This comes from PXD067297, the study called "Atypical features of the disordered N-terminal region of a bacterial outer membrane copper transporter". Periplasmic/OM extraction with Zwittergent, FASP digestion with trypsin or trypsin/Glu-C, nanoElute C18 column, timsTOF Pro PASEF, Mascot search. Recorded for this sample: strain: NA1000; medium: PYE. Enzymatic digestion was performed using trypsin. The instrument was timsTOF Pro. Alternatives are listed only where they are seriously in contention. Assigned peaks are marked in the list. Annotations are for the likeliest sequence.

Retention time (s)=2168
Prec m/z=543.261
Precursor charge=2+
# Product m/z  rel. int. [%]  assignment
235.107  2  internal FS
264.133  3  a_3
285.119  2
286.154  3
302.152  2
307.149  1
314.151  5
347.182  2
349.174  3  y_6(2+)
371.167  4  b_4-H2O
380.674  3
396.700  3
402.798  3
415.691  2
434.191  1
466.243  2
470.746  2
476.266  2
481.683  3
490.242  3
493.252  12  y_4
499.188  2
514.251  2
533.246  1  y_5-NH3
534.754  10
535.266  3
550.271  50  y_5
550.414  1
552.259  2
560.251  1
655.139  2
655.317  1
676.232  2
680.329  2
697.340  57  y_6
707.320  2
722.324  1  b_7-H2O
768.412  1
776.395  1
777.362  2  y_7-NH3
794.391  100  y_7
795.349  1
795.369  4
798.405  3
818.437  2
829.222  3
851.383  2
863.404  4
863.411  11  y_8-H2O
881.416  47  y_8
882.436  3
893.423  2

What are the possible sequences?
GFSPFGFNGR
Chance of being right: 99%

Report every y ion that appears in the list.
y4, y5, y6, y7 and y8.

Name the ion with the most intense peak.
Ion: y_7. m/z: 794.391. Corresponds to the last 7 residues (PFGFNGR), charge 1+.